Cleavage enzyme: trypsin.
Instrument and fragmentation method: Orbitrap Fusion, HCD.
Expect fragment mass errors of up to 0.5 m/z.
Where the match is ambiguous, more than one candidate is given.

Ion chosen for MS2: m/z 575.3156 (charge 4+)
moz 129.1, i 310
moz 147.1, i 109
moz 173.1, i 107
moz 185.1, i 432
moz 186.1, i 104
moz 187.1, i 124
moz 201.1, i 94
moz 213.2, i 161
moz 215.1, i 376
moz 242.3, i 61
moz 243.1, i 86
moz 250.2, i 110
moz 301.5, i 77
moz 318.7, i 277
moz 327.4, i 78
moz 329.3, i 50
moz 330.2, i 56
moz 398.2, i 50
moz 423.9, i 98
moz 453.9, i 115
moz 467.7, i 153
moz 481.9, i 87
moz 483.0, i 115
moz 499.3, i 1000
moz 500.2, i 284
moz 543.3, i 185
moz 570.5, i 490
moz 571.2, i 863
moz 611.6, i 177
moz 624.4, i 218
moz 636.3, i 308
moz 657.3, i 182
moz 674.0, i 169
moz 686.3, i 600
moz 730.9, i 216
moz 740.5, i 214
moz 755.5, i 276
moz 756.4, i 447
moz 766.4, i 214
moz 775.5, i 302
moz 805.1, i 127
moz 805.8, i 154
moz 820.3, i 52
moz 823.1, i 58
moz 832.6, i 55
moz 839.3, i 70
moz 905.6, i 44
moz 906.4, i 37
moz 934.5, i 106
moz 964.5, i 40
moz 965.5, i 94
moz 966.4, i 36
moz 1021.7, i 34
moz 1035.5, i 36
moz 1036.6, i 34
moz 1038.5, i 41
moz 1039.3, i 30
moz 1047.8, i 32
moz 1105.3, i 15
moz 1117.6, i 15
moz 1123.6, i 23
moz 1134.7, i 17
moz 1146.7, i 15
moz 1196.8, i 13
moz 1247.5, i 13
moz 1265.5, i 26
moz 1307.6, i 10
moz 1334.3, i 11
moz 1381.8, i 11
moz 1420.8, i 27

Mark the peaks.
- 173.1: y3 2+
- 499.3: y5
- 250.2: y5 2+
- 636.3: y6
- 318.7: y6 2+
- 820.3: y8
- 934.5: y9
- 467.7: y9 2+
- 1134.7: y11
- 611.6: y18 3+
- 657.3: y19 3+
- 686.3: y20 3+
- 243.1: b2
- 330.2: b3
- 1265.5: b12
- 775.5: b15 2+
- 624.4: b12-H2O 2+
- 674.0: b13-H2O 2+
- 730.9: b14-H2O 2+
- 766.4: b15-H2O 2+
- 823.1: b16-H2O 2+
- 215.1: a2
- 571.2: precursor-H2O 4+
- 500.2: y5 iso1

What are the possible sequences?
ELSHRLQGSGVTVNALHPGVAR (almost certain, 99%)

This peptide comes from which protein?
Retinol dehydrogenase 13 (Rdh13, Q8CEE7), residues 213 to 234.

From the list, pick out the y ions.
y3, y5, y6, y8, y9, y11, y18, y19 and y20.

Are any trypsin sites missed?
1 found, after R5.

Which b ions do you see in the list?
b2, b3, b12 and b15.